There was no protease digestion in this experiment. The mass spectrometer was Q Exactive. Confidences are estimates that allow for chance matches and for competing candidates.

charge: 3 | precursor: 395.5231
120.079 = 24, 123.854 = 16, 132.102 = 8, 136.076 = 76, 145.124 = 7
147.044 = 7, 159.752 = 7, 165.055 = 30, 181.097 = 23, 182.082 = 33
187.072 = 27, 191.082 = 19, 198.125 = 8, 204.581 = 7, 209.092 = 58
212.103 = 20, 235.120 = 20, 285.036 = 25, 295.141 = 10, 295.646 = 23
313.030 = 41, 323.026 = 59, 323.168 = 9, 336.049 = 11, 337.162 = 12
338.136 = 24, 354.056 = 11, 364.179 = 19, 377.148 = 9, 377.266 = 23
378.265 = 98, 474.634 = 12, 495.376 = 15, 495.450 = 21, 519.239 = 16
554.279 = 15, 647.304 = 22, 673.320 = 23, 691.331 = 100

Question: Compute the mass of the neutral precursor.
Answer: It is 1183.547 Da, since (m/z − 1.00728) × 3 gives that value.

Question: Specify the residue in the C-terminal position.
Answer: Y = tyrosine.

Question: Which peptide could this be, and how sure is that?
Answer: HPFHATPNTY (confidence 0.99)

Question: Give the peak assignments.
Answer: 691.331 (b_6+), 136.076 (imm Y), 182.082 (y_1+), 120.079 (imm F), 673.320 (b_6-H2O+), 295.646 (b_5++), 235.120 (b_2+), 364.179 (b_3-H2O+), 337.162 (b_6-H2O++)